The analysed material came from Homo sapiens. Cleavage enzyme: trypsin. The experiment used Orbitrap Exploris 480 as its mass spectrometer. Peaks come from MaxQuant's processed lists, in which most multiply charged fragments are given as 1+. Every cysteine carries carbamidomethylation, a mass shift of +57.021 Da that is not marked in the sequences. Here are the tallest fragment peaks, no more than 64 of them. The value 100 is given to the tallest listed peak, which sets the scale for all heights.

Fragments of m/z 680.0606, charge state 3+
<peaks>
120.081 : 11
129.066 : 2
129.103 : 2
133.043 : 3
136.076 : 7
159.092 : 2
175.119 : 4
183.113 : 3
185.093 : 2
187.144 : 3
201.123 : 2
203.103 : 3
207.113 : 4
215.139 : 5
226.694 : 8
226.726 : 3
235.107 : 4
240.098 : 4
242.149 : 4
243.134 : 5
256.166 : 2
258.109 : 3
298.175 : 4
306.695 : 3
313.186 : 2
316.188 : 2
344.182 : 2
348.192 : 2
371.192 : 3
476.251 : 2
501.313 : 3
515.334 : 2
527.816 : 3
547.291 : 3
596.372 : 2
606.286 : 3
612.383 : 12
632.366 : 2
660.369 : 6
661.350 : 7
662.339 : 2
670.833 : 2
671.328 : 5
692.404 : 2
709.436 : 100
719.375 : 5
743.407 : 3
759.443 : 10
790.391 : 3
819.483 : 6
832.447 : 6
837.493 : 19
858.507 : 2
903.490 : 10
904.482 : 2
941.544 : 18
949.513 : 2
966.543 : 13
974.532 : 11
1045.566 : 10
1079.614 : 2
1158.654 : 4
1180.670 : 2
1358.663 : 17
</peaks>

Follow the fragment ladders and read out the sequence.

Given a precursor m/z of 680.0606 and a charge of 3+, the neutral mass equals 2037.160 Da.

y ladder, starting at 19.018 for water plus a proton, read from the C-terminus:
y1 175.119: +156.101 = R
y? 515.334: +340.215 = an open gap
y? 612.383: +97.049 = P
y? 709.436: +97.053 = P
y? 837.493: +128.057 = Q
y? 966.543: +129.050 = E
y? 1079.614: +113.071 = L/I
y? 1180.670: +101.056 = T
Spacing between the final y ion and MH+: 857.50 = an open gap

From a start of one proton (1.007), the b ions read from the N-terminal end:
b2 235.107: +234.100 = a gap that could be A + Y, or F + S, or H + P
b3 348.192: +113.085 = L/I
b4 476.251: +128.059 = Q
b5 547.291: +71.040 = A
b6 660.369: +113.078 = L/I
b7 759.443: +99.074 = V
b8 858.507: +99.064 = V

So far the sequence reads <234.100>LQALVVTLEQPP<340.215>R, with masses in place of the unread parts. L is written for L/I.

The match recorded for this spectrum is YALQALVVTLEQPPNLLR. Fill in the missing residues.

234.100 Da is YA, whose residues add up to 234.100.
340.215 Da is NLL, whose residues add up to 340.211.
Its calculated mass is 2037.162 Da, and the precursor gives 2037.160.

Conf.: 99%
Marked peaks:
175.119  y1
515.334  y4
612.383  y5
306.695  y5^2+
709.436  y6
837.493  y7
966.543  y8
1079.614  y9
1180.670  y10
235.107  b2
348.192  b3
476.251  b4
547.291  b5
660.369  b6
759.443  b7
858.507  b8
692.404  y6-17
949.513  y8-17
941.544  b9-18
207.113  a2
183.113  int(VT-18)
187.144  int(TL-28)
201.123  int(VT)
215.139  int(TL)
240.098  int(EQ-18)
242.149  int(LQ)
243.134  int(LE)
258.109  int(EQ)
313.186  int(ALQ)
344.182  int(TLE)
371.192  int(LEQ)
136.076  Y immonium